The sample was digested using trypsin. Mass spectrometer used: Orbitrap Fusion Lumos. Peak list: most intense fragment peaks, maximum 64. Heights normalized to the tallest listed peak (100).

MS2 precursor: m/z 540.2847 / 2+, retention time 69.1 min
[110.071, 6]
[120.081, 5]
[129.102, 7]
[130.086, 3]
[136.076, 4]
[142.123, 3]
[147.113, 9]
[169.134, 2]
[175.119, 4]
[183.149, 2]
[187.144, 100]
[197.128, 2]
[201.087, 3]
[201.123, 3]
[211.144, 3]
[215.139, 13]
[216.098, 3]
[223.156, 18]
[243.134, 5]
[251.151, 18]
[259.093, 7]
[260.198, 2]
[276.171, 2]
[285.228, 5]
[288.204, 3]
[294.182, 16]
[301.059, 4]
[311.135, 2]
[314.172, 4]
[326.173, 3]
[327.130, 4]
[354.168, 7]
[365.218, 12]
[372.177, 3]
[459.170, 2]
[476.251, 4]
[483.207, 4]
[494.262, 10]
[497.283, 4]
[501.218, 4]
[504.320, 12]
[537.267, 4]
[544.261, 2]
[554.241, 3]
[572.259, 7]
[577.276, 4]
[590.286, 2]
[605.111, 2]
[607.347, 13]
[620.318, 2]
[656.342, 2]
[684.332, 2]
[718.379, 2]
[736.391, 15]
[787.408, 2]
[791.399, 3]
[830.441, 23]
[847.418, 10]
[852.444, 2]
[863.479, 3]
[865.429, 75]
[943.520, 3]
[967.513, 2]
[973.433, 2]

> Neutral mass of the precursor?
Neutral mass: 1078.555 Da; formula: (m/z − 1.00728) × 2.

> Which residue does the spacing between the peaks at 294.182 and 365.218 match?
With a residue mass of 71.037, alanine (A) matches the gap of 71.036.

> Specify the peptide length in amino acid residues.
Length: 9 residues.

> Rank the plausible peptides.
TIEEIEAFK
Estimated probability: 0.99

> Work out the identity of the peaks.
- 147.113: y1
- 294.182: y2
- 365.218: y3
- 494.262: y4
- 607.347: y5
- 736.391: y6
- 865.429: y7
- 215.139: b2
- 129.102: y1-H2O
- 130.086: y1-NH3
- 276.171: y2-H2O
- 476.251: y4-H2O
- 718.379: y6-H2O
- 847.418: y7-H2O
- 197.128: b2-H2O
- 326.173: b3-H2O
- 187.144: a2
- 201.087: internal-EA
- 243.134: internal-IE
- 259.093: internal-EE
- 314.172: internal-IEA
- 354.168: internal-IEE-H2O
- 372.177: internal-IEE
- 501.218: internal-EEIE
- 120.081: Imm-F
Likely also present: HLPNDPLFK (2+, m/z 540.80): b2 251.151, y4 504.320, b5 577.276, b7 787.408, y7 830.441, y8 943.520